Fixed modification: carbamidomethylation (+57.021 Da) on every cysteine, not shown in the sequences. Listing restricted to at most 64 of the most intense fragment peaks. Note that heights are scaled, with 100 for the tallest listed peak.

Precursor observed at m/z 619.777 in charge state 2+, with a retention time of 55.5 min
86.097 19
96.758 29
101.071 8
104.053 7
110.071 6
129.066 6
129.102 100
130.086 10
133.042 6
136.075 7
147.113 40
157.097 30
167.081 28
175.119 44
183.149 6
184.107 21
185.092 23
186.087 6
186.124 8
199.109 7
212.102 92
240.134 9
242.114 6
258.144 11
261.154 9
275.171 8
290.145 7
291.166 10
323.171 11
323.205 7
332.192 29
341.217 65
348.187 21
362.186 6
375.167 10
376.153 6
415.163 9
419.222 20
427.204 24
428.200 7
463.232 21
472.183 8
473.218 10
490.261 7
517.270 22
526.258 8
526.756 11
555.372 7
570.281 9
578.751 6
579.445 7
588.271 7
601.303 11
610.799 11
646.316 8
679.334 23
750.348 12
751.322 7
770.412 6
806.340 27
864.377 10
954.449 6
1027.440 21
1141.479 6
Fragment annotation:
147.113	y(1)
261.154	y(2)
348.187	y(3)
419.222	y(4)
490.261	y(5)
750.348	y(7)
864.377	y(8)
1027.440	y(9)
1141.479	y(10)
212.102	b(2)
375.167	b(3)
129.102	y(1)-H2O
130.086	y(1)-NH3
601.303	y(6)-H2O
472.183	b(4)-NH3
184.107	a(2)
104.053	Imm-M
136.075	Imm-Y
Putative peptide: PNYNMEAASNK (almost certain, 99%)
Matched intensity: 39%
Backbone bonds with an ion: 9 of 10
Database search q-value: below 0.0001
Order taken from the database: M5-E6

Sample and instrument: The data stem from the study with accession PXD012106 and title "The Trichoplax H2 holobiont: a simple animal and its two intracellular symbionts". The sample is from Trichoplax sp. H2. The sample: material: whole animals. Protein digestion was performed with trypsin. Data were collected with HCD fragmentation on Q Exactive.